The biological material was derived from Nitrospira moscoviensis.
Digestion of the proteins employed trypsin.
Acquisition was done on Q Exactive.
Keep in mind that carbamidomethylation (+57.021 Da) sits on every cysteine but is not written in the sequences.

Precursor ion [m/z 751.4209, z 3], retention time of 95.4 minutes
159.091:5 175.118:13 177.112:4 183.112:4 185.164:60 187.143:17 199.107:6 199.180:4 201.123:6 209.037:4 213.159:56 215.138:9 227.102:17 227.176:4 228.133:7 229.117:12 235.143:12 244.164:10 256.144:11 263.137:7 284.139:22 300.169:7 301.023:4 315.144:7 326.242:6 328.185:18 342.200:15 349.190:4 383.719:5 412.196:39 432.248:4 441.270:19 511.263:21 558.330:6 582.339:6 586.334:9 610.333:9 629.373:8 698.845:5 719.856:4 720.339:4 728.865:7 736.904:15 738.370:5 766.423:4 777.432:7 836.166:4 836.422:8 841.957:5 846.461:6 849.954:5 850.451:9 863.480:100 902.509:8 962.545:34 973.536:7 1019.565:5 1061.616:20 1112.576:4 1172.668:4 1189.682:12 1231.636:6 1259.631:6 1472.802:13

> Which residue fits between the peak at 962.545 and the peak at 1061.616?
gap=99.071; residue=valine (V); residue mass=99.068

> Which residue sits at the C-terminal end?
Residue: arginine (R).

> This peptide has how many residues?
Peptide length = 20 residues.

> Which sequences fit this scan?
- IVLDLPEPWQVVPHAAQALR, probability 99%

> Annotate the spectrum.
Imm-W	159.091
y_1+	175.118
a_2+	185.164
internal PE-CO	199.107
internal LD-CO	201.123
b_2+	213.159
internal PE	227.102
internal QV	228.133
internal LD	229.117
internal PW-CO	256.144
internal PW	284.139
internal WQ	315.144
b_3+	326.242
internal VLD	328.185
internal LDL	342.200
y_7++	383.719
internal PWQ	412.196
y_8++	432.248
b_4+	441.270
internal PWQV	511.263
y_5+	558.330
internal PWQVV	610.333
y_6+	629.373
y_13++	736.904
y_7+	766.423
y_8-NH3+	846.461
y_15++	849.954
y_15++ iso1	850.451
y_8+	863.480
y_9+	962.545
y_10+	1061.616
y_11+	1189.682
y_13+	1472.802